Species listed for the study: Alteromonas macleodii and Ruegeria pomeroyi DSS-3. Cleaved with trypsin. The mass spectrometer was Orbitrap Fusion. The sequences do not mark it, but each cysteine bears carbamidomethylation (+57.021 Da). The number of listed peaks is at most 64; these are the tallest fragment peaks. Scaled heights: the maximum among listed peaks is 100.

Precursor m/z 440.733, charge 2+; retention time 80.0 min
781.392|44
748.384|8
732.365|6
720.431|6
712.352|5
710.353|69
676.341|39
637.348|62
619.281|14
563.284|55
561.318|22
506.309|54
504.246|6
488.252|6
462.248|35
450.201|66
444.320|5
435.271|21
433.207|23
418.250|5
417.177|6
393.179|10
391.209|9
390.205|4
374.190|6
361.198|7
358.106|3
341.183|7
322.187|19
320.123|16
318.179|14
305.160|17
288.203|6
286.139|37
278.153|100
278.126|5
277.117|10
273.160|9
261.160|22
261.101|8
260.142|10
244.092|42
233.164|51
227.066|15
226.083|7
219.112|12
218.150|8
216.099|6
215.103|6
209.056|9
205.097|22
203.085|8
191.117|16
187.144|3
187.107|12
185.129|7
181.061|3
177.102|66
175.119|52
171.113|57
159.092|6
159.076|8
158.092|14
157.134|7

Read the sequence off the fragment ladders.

The precursor has m/z 440.733 and charge 2+, which gives a neutral mass of 879.451 Da.

Here is the y series, read from the C-terminus and starting from water plus a proton (19.018):
y2 278.153: +259.135 = a gap (could be K + M, in either order)
y3 393.179: +115.026 = D
y4 450.201: +57.022 = G
y5 563.284: +113.083 = L/I
y6 710.353: +147.069 = F
y7 781.392: +71.039 = A
Last y ion to whole peptide (MH+): 99.07 = V

b series, read from the N-terminus, beginning at a proton (1.007):
b2 171.113: +170.106 = a gap (could be A + V, or G + L/I, in either order)
b3 318.179: +147.066 = F

Partial sequence: VAFLGD[259.135]. L = Leu or Ile.

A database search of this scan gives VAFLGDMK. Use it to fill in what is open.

Gap 259.135 -> MK (259.135)
Peptide mass: 879.452 Da (calculated).

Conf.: 99%
Matched peaks: 278.153: y2, 393.179: y3, 450.201: y4, 563.284: y5, 710.353: y6, 781.392: y7, 171.113: b2, 318.179: b3, 260.142: y2-18, 286.139: internal LGD, 417.177: internal LGDM, 433.207: internal FLGD